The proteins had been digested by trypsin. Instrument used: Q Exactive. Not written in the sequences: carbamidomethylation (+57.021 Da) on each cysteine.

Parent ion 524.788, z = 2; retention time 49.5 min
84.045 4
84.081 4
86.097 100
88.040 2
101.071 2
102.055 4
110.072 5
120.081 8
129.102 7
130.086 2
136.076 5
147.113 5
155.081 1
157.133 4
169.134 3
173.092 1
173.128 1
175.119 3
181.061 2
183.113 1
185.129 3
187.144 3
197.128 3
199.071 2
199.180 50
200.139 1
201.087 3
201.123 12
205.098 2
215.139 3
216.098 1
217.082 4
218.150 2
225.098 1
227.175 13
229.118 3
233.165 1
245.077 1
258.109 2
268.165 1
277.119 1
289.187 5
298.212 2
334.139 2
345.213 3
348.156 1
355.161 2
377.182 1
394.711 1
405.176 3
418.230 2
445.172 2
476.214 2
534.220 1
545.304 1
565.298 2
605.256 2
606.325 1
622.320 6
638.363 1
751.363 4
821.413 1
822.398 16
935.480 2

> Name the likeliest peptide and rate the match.
IIAEGFEAAK (confidence 99%)

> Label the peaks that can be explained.
ion	m/z
imm. L/I	86.097
a(2)	199.180
y(8)	822.398
b(2)	227.175
y(2)-NH3	201.123
imm. F	120.081
y(1)-H2O	129.102
y(6)	622.320
y(3)	289.187
y(1)	147.113
int IA-CO	157.133
imm. E-H2O	84.045
y(7)	751.363
imm. E	102.055
imm. K-NH3	84.081
int AE	201.087
int IA	185.129
int AEGF	405.176
y(2)	218.150
y(4)	418.230
y(1)-NH3	130.086
int AEG	258.109
int GF	205.098
y(9)	935.480
b(3)	298.212
int EGF	334.139
y(5)	565.298
int AE-CO	173.092
int FE	277.119
y(2)-H2O	200.139
int FEA	348.156